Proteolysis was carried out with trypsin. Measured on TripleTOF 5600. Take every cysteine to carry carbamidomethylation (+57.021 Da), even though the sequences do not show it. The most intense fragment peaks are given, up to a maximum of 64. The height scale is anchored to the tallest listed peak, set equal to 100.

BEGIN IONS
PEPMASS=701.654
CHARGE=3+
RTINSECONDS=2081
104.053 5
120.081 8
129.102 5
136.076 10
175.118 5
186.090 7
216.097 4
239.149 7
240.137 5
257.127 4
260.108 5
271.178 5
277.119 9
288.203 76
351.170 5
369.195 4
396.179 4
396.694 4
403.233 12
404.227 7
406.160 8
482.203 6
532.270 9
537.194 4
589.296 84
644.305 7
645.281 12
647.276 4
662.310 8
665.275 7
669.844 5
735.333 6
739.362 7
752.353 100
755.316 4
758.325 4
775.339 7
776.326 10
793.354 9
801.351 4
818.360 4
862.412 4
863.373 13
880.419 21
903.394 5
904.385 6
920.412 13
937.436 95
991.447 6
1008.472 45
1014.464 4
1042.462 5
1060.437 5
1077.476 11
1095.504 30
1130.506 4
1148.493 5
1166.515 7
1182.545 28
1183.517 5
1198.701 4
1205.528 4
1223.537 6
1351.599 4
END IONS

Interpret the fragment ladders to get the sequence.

Charge 3+ and m/z 701.654 put the neutral mass of the precursor at 2101.940 Da.

From the C-terminus, the y series, with water plus one proton (19.018) as its origin:
y1 175.118: +156.100 = R
y2 288.203: +113.085 = L/I
y3 403.233: +115.030 = D
y4 532.270: +129.037 = E
y5 589.296: +57.026 = G
y6 752.353: +163.057 = Y
y7 880.419: +128.066 = Q
y8 937.436: +57.017 = G
y9 1008.472: +71.036 = A
y10 1095.504: +87.032 = S
y11 1182.545: +87.041 = S
Step from the final y ion to the whole peptide (MH+): 920.40 = a gap of unknown composition

Reading the b ions from the N-terminus, with a proton (1.007) as the start:
b? 404.227: +403.220 = a gap of unknown composition
b? 662.310: +258.083 = possibly E + E
b? 793.354: +131.044 = M
b? 1166.515: +373.161 = a gap of unknown composition
b? 1223.537: +57.022 = G
b? 1351.599: +128.062 = Q

From b 793.354, y 1182.545 and the neutral mass: 128.06 = Q

Putting the steps together: <403.220><258.083>MQSSAGQYGEDLR. This is not a full sequence. Leu and Ile weigh the same, so both are written L.

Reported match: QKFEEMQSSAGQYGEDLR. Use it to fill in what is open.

QKF accounts for the 403.220 gap (calc. 403.222).
EE accounts for the 258.083 gap (calc. 258.085).
Peptide mass: 2101.937 Da (calculated).

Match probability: 0.99
Fragment ions:
104.053,imm M
120.081,b2-H2O++
136.076,imm Y
175.118,y1
216.097,internal-QS
239.149,b2-H2O
240.137,b2-NH3
260.108,internal-MQ
271.178,y2-NH3
277.119,internal-FE
288.203,y2
403.233,y3
404.227,b3
406.160,internal-FEE
532.270,y4
589.296,y5
644.305,b5-H2O
645.281,b5-NH3
647.276,y12-NH3++
662.310,b5
735.333,y6-NH3
752.353,y6
775.339,b6-H2O
776.326,b6-NH3
793.354,b6
862.412,y7-H2O
863.373,y7-NH3
880.419,y7
903.394,b7-H2O
904.385,b7-NH3
920.412,y8-NH3
937.436,y8
991.447,y9-NH3
1008.472,y9
1077.476,b9-H2O
1095.504,y10
1148.493,b10-H2O
1166.515,b10
1182.545,y11
1205.528,b11-H2O
1223.537,b11
1351.599,b12